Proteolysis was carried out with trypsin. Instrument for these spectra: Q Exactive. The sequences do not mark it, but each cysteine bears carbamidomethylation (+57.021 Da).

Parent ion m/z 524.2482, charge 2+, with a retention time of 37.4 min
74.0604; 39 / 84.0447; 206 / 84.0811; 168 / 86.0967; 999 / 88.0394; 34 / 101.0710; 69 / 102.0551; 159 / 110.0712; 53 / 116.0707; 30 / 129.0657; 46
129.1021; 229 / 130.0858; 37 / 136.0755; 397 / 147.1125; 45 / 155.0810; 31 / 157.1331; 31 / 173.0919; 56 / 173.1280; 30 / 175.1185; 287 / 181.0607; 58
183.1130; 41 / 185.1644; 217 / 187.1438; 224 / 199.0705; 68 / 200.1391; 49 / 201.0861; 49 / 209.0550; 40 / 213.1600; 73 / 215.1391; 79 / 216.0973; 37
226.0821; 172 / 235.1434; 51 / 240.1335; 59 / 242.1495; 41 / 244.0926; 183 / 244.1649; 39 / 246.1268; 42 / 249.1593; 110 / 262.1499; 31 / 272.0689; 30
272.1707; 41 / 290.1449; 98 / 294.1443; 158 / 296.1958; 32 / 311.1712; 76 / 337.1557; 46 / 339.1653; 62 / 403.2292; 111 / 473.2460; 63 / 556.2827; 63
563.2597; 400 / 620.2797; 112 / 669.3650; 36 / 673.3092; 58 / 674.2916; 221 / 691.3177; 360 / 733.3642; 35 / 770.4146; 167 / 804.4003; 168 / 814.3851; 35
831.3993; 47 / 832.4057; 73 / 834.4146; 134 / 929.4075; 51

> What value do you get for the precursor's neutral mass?
1046.482 Da, which is the difference m/z − 1.00728 multiplied by 2.

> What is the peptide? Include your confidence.
1. ENIQCIDR (0.99)

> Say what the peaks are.
E-H2O immonium = 84.04, L/I immonium = 86.10, D immonium = 88.04, Q immonium = 101.07, a1+ = 102.06, y1+ = 175.12, a2+ = 216.10, b2-H2O+ = 226.08, int. IQ = 242.15, b2+ = 244.09, y2+ = 290.14, y5-H2O++ = 337.16, b3-H2O+ = 339.17, y3+ = 403.23, y4+ = 563.26, y5-H2O+ = 673.31, y5-NH3+ = 674.29, y5+ = 691.32, y6+ = 804.40

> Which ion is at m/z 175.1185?
m/z 175.1185 corresponds to y1+, i.e. the last residue (R), charge 1+.

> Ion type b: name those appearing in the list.
b2.

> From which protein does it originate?
TROVE2 (MEDL_31790, A0A8S3SBJ0), residues 74 to 81 (not unique: other genes encoding it, 2).